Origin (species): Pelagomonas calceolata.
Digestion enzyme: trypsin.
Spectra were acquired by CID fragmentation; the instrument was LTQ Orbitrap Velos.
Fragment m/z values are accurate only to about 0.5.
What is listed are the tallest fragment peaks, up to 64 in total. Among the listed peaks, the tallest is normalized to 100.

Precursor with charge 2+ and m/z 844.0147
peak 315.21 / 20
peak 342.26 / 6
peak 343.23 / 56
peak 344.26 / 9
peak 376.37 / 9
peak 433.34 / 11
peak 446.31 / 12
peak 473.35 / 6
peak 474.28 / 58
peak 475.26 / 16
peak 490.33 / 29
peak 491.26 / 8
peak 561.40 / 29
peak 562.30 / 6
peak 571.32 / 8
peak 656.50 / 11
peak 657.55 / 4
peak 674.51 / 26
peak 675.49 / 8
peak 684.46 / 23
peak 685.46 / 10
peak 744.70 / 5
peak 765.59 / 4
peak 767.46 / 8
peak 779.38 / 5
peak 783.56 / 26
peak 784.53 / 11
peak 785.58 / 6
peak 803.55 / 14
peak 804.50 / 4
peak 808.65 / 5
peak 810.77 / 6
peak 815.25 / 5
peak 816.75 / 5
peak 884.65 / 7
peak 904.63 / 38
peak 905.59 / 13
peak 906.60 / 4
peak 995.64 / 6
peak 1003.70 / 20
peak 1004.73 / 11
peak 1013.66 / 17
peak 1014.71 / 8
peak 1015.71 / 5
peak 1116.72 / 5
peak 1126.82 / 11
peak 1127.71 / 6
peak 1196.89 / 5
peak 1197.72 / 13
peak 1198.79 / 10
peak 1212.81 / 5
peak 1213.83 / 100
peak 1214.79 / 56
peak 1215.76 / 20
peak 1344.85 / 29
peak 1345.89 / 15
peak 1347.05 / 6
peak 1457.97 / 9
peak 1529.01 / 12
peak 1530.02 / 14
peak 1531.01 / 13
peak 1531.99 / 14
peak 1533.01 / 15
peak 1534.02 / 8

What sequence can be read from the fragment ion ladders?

Precursor m/z 844.0147 at 2+ works out to 1686.015 Da neutral mass.

The y-ion series, read from the C-terminus, with a start of 19.018 (water plus a proton):
y1 376.37: +357.35 = K(+229.16)
y2 433.34: +56.97 = G
y3 490.33: +56.99 = G
y4 561.40: +71.07 = A
y5 674.51: +113.11 = L/I
y6 803.55: +129.04 = E
y7 904.63: +101.08 = T
y8 1003.70: +99.07 = V
y9 1116.72: +113.02 = L/I
y10 1213.83: +97.11 = P
y11 1344.85: +131.02 = M
What is left from the last y ion to MH+: 342.17 = L/I with the terminal +229.16

Reading from the N-terminal end, the b series starts at a proton (1.007):
b1 343.23: +342.22 = L/I with the terminal +229.16
b2 474.28: +131.05 = M
b3 571.32: +97.04 = P
b4 684.46: +113.14 = L/I
b5 783.56: +99.10 = V
b6 884.65: +101.09 = T
b7 1013.66: +129.01 = E
b8 1126.82: +113.16 = L/I
b9 1197.72: +70.90 = A
How far from the last b ion to MH+ minus water? 471.29 = possibly K(+229.16) + N (order not shown)

The peptide comes out as [+229.1629]-LMPIVTELAGGK[+229.1629], calculated mass 1686.016 Da. The ladders do not distinguish L from I.

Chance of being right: 0.99
Peak assignments: a1 315.21 | b1 343.23 | y1 376.37 | y2 433.34 | a2 446.31 | y3-NH3 473.35 | b2 474.28 | b2 M+1 475.26 | y3 490.33 | y3 M+1 491.26 | y4 561.40 | y4 M+1 562.30 | b3 571.32 | a4 or y5-H2O 656.50 | y5 674.51 | y5 M+1 675.49 | b4 684.46 | b4 M+1 685.46 | b5-H2O 765.59 | b5 783.56 | b5 M+1 784.53 | y6 803.55 | y6 M+1 804.50 | b6 884.65 | y7 904.63 | y7 M+1 905.59 | b7-H2O 995.64 | y8 1003.70 | y8 M+1 1004.73 | b7 1013.66 | b7 M+1 1014.71 | y9 1116.72 | b8 1126.82 | b8 M+1 1127.71 | y10-NH3 1196.89 | b9 1197.72 | b9 M+1 1198.79 | y10 1213.83 | y10 M+1 1214.79 | y11 1344.85 | y11 M+1 1345.89